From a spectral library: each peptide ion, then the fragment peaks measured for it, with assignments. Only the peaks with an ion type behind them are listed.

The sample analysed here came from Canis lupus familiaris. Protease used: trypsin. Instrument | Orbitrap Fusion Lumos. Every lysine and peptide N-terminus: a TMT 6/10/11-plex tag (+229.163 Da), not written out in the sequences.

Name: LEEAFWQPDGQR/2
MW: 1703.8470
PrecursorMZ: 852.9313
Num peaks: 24
175.119 22 y(1)
230.170 64 whole tag
315.259 13 a(1)
334.155 7 internal FW
343.254 16 b(1)
360.199 100 y(3)
398.167 8 internal QPDG
472.297 23 b(2)
555.251 17 y(5)-NH3
572.277 14 y(5)
573.344 7 a(3)
601.339 22 b(3)
644.385 11 a(4)
672.378 39 b(4)
791.453 11 a(5)
819.447 56 b(5)
886.422 9 y(7)
977.531 10 a(6)
1005.526 20 b(6)
1104.525 22 y(9)
1133.587 20 b(7)
1233.568 8 y(10)
1345.659 9 b(9)
1362.607 13 y(11)
Assignment confidence: secure

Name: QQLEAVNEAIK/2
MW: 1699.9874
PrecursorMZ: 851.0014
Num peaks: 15
230.170 100 whole tag
330.234 18 a(1)
358.228 34 b(1)
376.276 38 y(1)
458.291 9 a(2)
486.288 38 b(2)
489.359 28 y(2)
560.396 23 y(3)
599.371 15 b(3)
728.414 38 b(4)
799.449 30 b(5)
803.484 15 y(5)
898.521 11 b(6)
1102.627 10 y(8)
1141.607 10 b(8)
Assignment confidence: secure

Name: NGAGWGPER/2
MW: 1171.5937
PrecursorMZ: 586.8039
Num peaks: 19
158.092 14 y(1)-NH3
175.118 59 y(1)
227.103 12 internal PE
230.170 100 whole tag
344.213 16 b(1)
384.186 34 y(3)-NH3
441.209 34 y(4)-NH3
444.277 14 a(3)
458.233 17 y(4)
472.272 18 b(3)
529.294 48 b(4)
577.797 14 prec-H2O^2+
578.293 29 prec-NH3^2+
687.377 49 a(5)
715.374 27 b(5)
772.393 98 b(6)
829.396 34 y(8)
970.492 17 a(8)
998.496 28 b(8)
Assignment confidence: secure

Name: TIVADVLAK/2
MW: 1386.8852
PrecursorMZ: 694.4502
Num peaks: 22
230.170 100 whole tag
286.140 11 internal VAD
303.224 19 a(1)
331.218 47 b(1)
376.276 50 y(1)
416.308 9 a(2)
426.291 15 b(2)-H2O
444.303 47 b(2)
447.314 34 y(2)
543.372 27 b(3)
560.400 24 y(3)
614.411 8 b(4)
659.467 35 y(4)
685.438 13 prec-H2O^2+
729.437 65 b(5)
774.496 9 y(5)
828.503 20 b(6)
845.534 32 y(6)
941.590 24 b(7)
944.604 32 y(7)
1012.630 16 b(8)
1057.683 18 y(8)
Assignment confidence: secure

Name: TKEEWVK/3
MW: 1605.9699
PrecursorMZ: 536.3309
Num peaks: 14
230.170 100 whole tag
331.217 13 b(1)
344.741 10 b(2)^2+
376.276 73 y(1)
409.263 14 b(3)^2+
475.344 30 y(2)
661.424 42 y(3)
790.467 24 y(4)
919.500 10 y(5)
946.561 80 b(4)
1104.647 46 a(5)
1132.645 49 b(5)
1231.711 33 b(6)
1276.766 22 y(6)
Assignment confidence: secure

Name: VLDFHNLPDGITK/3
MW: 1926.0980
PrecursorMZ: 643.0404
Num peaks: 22
110.071 45 imm(H)
213.087 6 internal PD
230.170 32 whole tag
285.135 8 internal FH
301.244 11 a(1)
329.238 14 b(1)
376.276 29 y(1)
399.177 13 internal FHN
442.323 7 b(2)
477.324 46 y(2)
557.349 92 b(3)
590.408 11 y(3)
632.330 6 b(9)-NH3^2+
647.429 35 y(4)
676.424 11 a(4)
704.419 100 b(4)
762.456 24 y(5)
841.477 71 b(5)
859.510 79 y(6)
955.520 89 b(6)
972.593 6 y(7)
1068.604 7 b(7)
Assignment confidence: secure